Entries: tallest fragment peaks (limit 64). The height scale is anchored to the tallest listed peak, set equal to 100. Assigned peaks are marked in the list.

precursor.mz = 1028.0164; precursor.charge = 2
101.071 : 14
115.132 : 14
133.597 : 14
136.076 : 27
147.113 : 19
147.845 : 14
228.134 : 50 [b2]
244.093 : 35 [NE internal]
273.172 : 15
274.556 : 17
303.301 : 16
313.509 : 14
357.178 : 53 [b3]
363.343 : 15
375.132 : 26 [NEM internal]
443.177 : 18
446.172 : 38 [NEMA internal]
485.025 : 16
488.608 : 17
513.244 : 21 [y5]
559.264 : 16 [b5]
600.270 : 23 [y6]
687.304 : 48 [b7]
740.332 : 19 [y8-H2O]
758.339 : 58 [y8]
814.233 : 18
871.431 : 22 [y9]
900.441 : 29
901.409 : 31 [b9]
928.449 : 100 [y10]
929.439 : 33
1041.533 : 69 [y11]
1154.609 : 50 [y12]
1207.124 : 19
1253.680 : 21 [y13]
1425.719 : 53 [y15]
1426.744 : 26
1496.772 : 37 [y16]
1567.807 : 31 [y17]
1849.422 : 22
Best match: INEMAAGDVLLGLASSGVHSN
Match confidence: 99%
Runners-up: none in contention
Modified residues: none; Chemical formula: C86H143N25O31S; Theoretical neutral mass: 2054.0103 Da; Error: +3.9 ppm; Neutral mass: 2054.018 Da; Cleavage: one end was not made by the enzyme

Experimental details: The enzyme used for digestion was trypsin. Precursor fragmentation: HCD.